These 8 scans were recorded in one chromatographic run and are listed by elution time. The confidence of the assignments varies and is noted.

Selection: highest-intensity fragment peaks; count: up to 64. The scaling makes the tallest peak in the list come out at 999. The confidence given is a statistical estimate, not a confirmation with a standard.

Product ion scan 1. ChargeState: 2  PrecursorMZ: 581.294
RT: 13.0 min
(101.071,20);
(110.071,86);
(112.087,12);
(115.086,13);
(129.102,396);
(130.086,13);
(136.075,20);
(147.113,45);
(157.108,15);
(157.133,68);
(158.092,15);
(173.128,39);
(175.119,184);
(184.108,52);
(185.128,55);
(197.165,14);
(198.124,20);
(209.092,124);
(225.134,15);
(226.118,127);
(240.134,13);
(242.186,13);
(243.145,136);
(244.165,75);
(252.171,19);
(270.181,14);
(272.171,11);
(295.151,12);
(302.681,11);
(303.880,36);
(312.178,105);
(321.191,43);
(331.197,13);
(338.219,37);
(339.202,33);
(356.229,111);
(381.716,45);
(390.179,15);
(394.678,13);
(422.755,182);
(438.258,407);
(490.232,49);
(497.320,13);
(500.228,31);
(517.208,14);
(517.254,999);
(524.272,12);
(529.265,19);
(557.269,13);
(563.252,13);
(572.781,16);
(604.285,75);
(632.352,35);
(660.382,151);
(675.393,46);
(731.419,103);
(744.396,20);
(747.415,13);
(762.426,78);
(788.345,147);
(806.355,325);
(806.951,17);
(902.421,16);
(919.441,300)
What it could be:
1. NKIW[Oxidation]YEHR, 90%
What each peak is: 806.36 -> y5+; 919.44 -> y6+; 175.12 -> y1+; 788.35 -> y5-H2O+; 243.15 -> b2+; 226.12 -> b2-NH3+; 356.23 -> b3+; 312.18 -> y2+; 110.07 -> H immonium; 604.29 -> y4+; 338.22 -> b3-H2O+; 339.20 -> b3-NH3+; 136.08 -> Y immonium; 572.78 -> p-NH3++; 902.42 -> y6-NH3+; 157.11 -> y1-H2O+; 225.13 -> b2-H2O+; 158.09 -> y1-NH3+; 394.68 -> y5-H2O++; 524.27 -> y7++; 295.15 -> y2-NH3+; 112.09 -> R-NH3 immonium

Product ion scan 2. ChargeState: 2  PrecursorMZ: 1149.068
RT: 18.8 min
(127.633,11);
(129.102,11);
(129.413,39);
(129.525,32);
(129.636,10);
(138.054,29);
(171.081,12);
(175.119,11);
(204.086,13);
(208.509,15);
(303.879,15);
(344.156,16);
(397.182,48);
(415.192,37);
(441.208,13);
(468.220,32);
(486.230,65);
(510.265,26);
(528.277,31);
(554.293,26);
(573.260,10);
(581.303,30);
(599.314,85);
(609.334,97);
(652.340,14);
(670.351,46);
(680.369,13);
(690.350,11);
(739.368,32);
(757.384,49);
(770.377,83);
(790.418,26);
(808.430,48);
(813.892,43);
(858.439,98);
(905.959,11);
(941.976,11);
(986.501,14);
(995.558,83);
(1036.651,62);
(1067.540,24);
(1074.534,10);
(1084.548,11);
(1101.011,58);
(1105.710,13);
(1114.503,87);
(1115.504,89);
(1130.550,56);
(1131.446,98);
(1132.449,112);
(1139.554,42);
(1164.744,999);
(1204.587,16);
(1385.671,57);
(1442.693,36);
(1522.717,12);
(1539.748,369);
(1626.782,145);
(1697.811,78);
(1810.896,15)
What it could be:
1. AASGGAALASPGPGTGSGAPAGSGGKER with an M+1 precursor, 90%
What each peak is: 1539.75 -> y18+; 1626.78 -> y19+; 858.44 -> y9+; 599.31 -> b8+; 770.38 -> y18++; 1697.81 -> y20+; 486.23 -> b7+; 1385.67 -> y16+; 1130.55 -> y13+; 757.38 -> b10+; 397.18 -> b6-H2O+; 670.35 -> b9+; 813.89 -> y19++; 1139.55 -> p-H2O++; 415.19 -> b6+; 1442.69 -> y17+; 468.22 -> b7-H2O+; 739.37 -> b10-H2O+; 581.30 -> b8-H2O+; 344.16 -> b5+; 1810.90 -> y21+; 986.50 -> y11+; 652.34 -> b9-H2O+; 1522.72 -> y18-NH3+; 905.96 -> y21++; 690.35 -> y7+; 175.12 -> y1+

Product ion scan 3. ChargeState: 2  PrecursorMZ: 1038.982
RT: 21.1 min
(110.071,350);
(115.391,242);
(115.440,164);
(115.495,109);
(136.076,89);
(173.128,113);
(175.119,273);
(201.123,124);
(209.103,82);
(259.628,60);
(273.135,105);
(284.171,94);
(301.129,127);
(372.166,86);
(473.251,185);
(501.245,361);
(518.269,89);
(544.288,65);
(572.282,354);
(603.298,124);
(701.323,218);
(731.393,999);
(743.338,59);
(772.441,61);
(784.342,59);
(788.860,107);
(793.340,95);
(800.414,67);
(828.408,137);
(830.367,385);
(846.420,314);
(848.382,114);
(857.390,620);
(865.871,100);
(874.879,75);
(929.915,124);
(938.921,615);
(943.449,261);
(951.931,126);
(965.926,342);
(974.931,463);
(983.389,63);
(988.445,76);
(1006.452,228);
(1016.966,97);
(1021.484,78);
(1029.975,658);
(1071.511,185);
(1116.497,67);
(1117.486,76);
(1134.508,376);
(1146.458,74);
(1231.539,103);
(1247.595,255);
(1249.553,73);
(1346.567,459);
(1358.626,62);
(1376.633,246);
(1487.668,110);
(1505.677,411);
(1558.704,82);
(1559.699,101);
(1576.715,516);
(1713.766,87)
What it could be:
1. TVYHAEEIQC[Carbamidomethyl]N[Deamidated]GRSFHK, 99%
What each peak is: 731.39 -> y6+; 1029.98 -> p-H2O++; 857.39 -> y14++; 938.92 -> y15++; 1576.72 -> y13+; 1346.57 -> b11+; 1505.68 -> y12+; 830.37 -> b7+; 1134.51 -> y9+; 501.25 -> b4+; 572.28 -> b5+; 110.07 -> H immonium; 965.93 -> b16++; 846.42 -> y7+; 943.45 -> b8+; 1247.60 -> y10+; 1376.63 -> y11+; 1006.45 -> y8+; 701.32 -> b6+; 1071.51 -> b9+; 473.25 -> a4+; 828.41 -> y7-H2O+; 301.13 -> internal-YH; 929.92 -> y15-H2O++; 201.12 -> b2+; 848.38 -> y14-H2O++; 173.13 -> a2+; 1487.67 -> y12-H2O+; 788.86 -> y13++; 273.14 -> internal-YH-CO; 1231.54 -> b10+; 1559.70 -> b13+; 284.17 -> y2+; 136.08 -> Y immonium; 518.27 -> y4+; 1713.77 -> y14+; 372.17 -> internal-YHA; 1558.70 -> y13-H2O+; 209.10 -> internal-HA; 1117.49 -> y9-NH3+; 1116.50 -> y9-H2O+; 544.29 -> a5+; 1358.63 -> y11-H2O+

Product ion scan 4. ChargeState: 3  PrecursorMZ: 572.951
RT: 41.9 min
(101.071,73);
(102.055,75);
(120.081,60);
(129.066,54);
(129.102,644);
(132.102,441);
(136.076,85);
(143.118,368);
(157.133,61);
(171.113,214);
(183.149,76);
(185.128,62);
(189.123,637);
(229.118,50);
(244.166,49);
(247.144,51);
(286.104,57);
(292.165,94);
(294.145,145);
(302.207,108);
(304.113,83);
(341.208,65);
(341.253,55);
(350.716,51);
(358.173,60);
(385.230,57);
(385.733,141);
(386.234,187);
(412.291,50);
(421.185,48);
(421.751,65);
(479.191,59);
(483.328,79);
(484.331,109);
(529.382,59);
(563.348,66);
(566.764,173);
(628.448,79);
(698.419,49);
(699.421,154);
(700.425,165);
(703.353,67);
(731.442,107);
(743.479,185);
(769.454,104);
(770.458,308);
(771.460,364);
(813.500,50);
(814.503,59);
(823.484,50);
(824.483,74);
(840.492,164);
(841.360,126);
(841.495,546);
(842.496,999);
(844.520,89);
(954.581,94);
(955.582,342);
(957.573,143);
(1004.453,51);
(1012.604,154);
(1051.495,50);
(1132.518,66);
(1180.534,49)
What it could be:
1. KYPYW[Dioxidation]PHQPIENL, 35%
2. another sequence or form, 65%
What each peak is: 132.10 -> y1+; 566.76 -> b8++; 292.17 -> b2+; 136.08 -> Y immonium; 102.06 -> E immonium; 101.07 -> Q immonium; 1132.52 -> b8+; 1004.45 -> b7+; 229.12 -> y2-NH3+

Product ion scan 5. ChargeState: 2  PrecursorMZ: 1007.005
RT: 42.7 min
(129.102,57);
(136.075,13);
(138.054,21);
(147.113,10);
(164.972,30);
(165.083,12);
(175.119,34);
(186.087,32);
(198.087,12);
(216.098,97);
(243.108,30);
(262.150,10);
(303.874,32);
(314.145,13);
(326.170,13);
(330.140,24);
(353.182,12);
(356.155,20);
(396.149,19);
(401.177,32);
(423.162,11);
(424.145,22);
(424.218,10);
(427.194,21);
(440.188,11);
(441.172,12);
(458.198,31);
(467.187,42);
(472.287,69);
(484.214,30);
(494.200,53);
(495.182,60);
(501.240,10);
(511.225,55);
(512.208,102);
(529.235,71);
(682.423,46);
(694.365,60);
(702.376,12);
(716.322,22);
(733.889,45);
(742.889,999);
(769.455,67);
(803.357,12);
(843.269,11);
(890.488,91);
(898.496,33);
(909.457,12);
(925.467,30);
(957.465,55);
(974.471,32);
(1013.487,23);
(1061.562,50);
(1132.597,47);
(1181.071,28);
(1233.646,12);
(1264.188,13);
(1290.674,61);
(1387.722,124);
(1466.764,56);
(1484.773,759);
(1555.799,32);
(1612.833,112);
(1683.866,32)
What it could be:
1. NTNAGAPPGTAYQ[Deamidated]SPLPLSR, 99%
What each peak is: 742.89 -> y14++; 1484.77 -> y14+; 1387.72 -> y13+; 1612.83 -> y16+; 512.21 -> b6-NH3+; 216.10 -> b2+; 529.24 -> b6+; 472.29 -> y4+; 769.46 -> y7+; 1290.67 -> y12+; 694.37 -> y13++; 1466.76 -> y14-H2O+; 511.23 -> b6-H2O+; 1061.56 -> y9+; 1132.60 -> y10+; 682.42 -> y6+; 733.89 -> y14-H2O++; 175.12 -> y1+; 898.50 -> y8+; 401.18 -> b4+; 1555.80 -> y15+; 1683.87 -> y17+; 186.09 -> internal-NA; 458.20 -> b5+; 243.11 -> internal-NAG; 330.14 -> b3+; 314.15 -> internal-NAGA; 136.08 -> Y immonium; 441.17 -> b5-NH3+; 1233.65 -> y11+; 353.18 -> internal-PPGT; 198.09 -> b2-H2O+; 440.19 -> b5-H2O+; 262.15 -> y2+; 501.24 -> a6+; 424.22 -> internal-PPGTA

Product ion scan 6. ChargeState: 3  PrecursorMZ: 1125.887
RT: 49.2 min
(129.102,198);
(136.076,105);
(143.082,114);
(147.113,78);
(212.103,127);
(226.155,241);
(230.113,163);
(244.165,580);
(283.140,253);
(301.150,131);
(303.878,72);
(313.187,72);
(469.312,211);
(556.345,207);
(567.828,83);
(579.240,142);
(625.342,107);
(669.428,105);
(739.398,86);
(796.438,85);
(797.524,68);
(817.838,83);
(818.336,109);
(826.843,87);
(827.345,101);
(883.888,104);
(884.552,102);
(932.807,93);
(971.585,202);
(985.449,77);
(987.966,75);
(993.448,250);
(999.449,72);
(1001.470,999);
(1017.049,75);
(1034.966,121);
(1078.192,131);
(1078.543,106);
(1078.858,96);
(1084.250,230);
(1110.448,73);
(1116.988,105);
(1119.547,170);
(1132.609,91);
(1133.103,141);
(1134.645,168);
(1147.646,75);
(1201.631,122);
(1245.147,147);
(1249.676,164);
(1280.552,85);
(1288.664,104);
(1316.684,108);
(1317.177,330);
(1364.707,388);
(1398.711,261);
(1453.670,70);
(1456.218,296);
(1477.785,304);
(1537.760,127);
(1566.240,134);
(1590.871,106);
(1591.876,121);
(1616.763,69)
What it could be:
1. AASAYDYGSSHGLTDSSLLLDDYSSKLSPKPK with an M+2 precursor, 99%
What each peak is: 244.17 -> y2+; 1364.71 -> y12+; 1317.18 -> y25++ isotope; 1477.79 -> y13+; 283.14 -> b4-H2O+; 226.16 -> y2-H2O+; 469.31 -> y4+; 556.35 -> y5+; 971.59 -> y9+; 129.10 -> y1-H2O+; 1119.55 -> p-NH3+++; 1134.65 -> y10+; 1249.68 -> y11+; 230.11 -> b3+; 579.24 -> b6+; 1133.10 -> y21++ isotope; 301.15 -> b4+; 212.10 -> b3-H2O+; 1591.88 -> y14+ isotope; 143.08 -> b2+; 1316.68 -> y25++; 625.34 -> y11++; 1590.87 -> y14+; 136.08 -> Y immonium; 669.43 -> y6+; 884.55 -> y8+; 827.35 -> b17-H2O++ isotope; 1132.61 -> y21++; 826.84 -> b17-H2O++; 739.40 -> y13++; 1280.55 -> b13+; 567.83 -> y10++; 147.11 -> y1+; 1110.45 -> b11+; 313.19 -> internal-SPK; 797.52 -> y7+

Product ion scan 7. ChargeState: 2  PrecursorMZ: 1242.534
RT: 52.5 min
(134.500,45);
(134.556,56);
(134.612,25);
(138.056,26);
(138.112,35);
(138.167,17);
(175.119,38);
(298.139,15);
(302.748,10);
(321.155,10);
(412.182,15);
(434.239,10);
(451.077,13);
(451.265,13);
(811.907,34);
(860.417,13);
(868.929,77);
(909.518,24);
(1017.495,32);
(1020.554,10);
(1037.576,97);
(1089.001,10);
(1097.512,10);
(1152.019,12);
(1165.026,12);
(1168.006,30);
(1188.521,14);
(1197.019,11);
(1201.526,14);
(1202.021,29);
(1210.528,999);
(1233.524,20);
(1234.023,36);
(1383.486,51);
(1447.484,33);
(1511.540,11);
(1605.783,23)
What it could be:
1. C[Pyro-carbamidomethyl]M[Oxidation]C[Carbamidomethyl]PAENPGC[Carbamidomethyl]RDQPFTILYR, 40%
2. another sequence or form, 60%
What each peak is: 1210.53 -> p-CH4SO++; 1037.58 -> y8+; 868.93 -> y14++; 1383.49 -> b12-CH4SO+; 175.12 -> y1+; 1234.02 -> p-NH3++; 811.91 -> y13++; 1447.48 -> b12+; 1017.50 -> y17++; 909.52 -> y7+; 1605.78 -> y13-NH3+; 1233.52 -> p-H2O++; 298.14 -> internal-PAE; 412.18 -> internal-PAEN; 451.08 -> b3+; 860.42 -> y14-NH3++; 451.27 -> y3+; 1511.54 -> b13-CH4SO+; 1020.55 -> y8-NH3+; 321.16 -> y2-NH3+; 1097.51 -> y18++; 434.24 -> y3-NH3+; 1089.00 -> y18-NH3++

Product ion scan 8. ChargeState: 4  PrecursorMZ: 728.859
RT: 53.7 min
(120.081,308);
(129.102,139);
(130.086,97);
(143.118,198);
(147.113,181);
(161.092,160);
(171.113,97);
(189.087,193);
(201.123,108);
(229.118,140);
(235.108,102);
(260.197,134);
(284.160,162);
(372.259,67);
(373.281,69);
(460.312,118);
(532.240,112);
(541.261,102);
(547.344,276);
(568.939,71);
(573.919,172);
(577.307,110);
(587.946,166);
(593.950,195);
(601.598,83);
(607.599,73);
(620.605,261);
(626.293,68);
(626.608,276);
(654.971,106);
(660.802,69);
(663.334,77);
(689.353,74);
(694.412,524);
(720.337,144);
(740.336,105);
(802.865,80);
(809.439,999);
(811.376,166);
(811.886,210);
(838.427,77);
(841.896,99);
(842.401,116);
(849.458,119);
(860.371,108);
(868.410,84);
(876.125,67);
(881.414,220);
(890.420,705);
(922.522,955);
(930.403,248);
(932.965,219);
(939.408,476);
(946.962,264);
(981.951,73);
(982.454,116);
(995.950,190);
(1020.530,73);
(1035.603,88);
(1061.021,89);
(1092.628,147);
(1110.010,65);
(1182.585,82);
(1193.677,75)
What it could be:
1. TSLAGGGRRIS[Phospho]DSHEDTGILDFSSLLK, 75%
2. TS[Phospho]LAGGGRRISDSHEDTGILDFSSLLK, 10%
3. another sequence or form, 15%
Too few site-determining ions to place the modification firmly.
What each peak is for the first candidate: 809.44 -> y7+; 922.52 -> y8+; 890.42 -> b18-H3PO4++; 694.41 -> y6+; 939.41 -> b18++; 120.08 -> F immonium; 547.34 -> y5+; 626.61 -> b18+++; 946.96 -> b19-H3PO4++; 930.40 -> b18-H2O++; 143.12 -> internal-GI-CO; 189.09 -> b2+; 995.95 -> b19++; 147.11 -> y1+; 573.92 -> b16+++; 284.16 -> b3-H2O+; 161.09 -> a2+; 1092.63 -> y10+; 229.12 -> internal-LD; 129.10 -> y1-H2O+; 260.20 -> y2+; 460.31 -> y4+; 577.31 -> b12-H3PO4++; 860.37 -> b16++; 201.12 -> internal-SL; 740.34 -> b21+++; 235.11 -> internal-FS; 171.11 -> internal-GI; 130.09 -> y1-NH3+; 1061.02 -> b21-H3PO4++; 1035.60 -> y9+; 802.87 -> b15++; 1193.68 -> y11+; 689.35 -> b14-H3PO4++; 607.60 -> b17+++; 660.80 -> b13-H2O++; 373.28 -> y3+; 626.29 -> b12++; 1110.01 -> b21++

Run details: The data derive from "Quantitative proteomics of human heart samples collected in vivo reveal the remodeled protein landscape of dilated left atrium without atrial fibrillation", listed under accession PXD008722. The sample analysed here came from Homo sapiens. The sample: material: right atrium biopsy; clinical group: mitral valve regurgitation; fraction: 1. Proteins were digested with trypsin. Instrument: Q Exactive, HCD.